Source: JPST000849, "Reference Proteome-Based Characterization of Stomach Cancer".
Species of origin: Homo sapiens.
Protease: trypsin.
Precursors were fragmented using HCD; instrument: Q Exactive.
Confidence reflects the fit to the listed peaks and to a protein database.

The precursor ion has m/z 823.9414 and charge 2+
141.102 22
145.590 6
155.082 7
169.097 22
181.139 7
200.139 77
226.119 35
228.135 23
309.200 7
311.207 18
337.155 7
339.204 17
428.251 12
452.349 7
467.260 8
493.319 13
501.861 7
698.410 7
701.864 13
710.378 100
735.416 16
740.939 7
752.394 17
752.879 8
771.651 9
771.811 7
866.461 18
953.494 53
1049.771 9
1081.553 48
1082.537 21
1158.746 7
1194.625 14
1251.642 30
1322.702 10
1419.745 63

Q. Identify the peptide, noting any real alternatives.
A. NIPAGLQSMNQALQR(+6) (prob. 99%)

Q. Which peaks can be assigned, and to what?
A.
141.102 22 internal PA-CO
145.590 6 n/a
155.082 7 n/a
169.097 22 internal PA
181.139 7 y(1)
200.139 77 a(2)
226.119 35 internal PAG
228.135 23 b(2)
309.200 7 y(2)
311.207 18 n/a
337.155 7 n/a
339.204 17 internal IPAG
428.251 12 n/a
452.349 7 n/a
467.260 8 internal PAGLQ
493.319 13 y(4)
501.861 7 n/a
698.410 7 n/a
701.864 13 y(13)-NH3(2+)
710.378 100 y(13)(2+)
735.416 16 y(6)
740.939 7 n/a
752.394 17 n/a
752.879 8 n/a
771.651 9 n/a
771.811 7 n/a
866.461 18 y(7)
953.494 53 y(8)
1049.771 9 n/a
1081.553 48 y(9)
1082.537 21 n/a
1158.746 7 n/a
1194.625 14 y(10)
1251.642 30 n/a
1322.702 10 y(12)
1419.745 63 y(13)

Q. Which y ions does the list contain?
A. y1, y2, y4, y6, y7, y8, y9, y10, y12 and y13.

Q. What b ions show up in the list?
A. b2.

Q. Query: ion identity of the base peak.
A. m/z 710.378 is due to y(13)(2+), that is, the last 13 residues (PAGLQSMNQALQR), charge 2+.

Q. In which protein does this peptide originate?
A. Rab-like protein 6 (RABL6, Q3YEC7), residues 20 to 34.